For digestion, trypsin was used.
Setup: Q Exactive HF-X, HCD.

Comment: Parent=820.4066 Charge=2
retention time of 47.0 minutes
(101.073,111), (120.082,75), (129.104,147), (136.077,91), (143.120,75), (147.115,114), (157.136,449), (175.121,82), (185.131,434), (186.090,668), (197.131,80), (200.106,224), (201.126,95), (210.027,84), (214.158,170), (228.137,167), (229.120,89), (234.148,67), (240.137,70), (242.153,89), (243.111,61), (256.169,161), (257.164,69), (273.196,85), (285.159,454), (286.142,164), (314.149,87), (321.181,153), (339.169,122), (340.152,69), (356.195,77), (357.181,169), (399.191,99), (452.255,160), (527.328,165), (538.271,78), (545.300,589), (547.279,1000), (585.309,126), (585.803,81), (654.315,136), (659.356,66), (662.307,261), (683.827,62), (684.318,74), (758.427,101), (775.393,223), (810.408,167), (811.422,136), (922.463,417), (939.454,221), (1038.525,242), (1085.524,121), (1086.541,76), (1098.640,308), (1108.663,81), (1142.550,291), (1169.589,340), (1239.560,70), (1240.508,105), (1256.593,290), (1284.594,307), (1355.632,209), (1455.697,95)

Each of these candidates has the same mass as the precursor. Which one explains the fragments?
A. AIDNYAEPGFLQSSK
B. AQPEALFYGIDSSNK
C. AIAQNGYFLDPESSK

C (AIAQNGYFLDPESSK).

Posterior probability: 90%
Ion assignments:
547.279  y5
157.136  a2
185.131  b2
922.463  y8
1142.550  y10
1256.593  y11
662.307  y6
775.393  y7
256.169  b3
321.181  y3
129.104  y1-H2O
1085.524  y9
147.115  y1
101.073  imm. Q
1455.697  y13
136.077  imm. Y
314.149  int. AQN
538.271  b6-NH3
120.082  imm. F
684.318  y12-NH3++
1239.560  y11-NH3
234.148  y2
683.827  y12-H2O++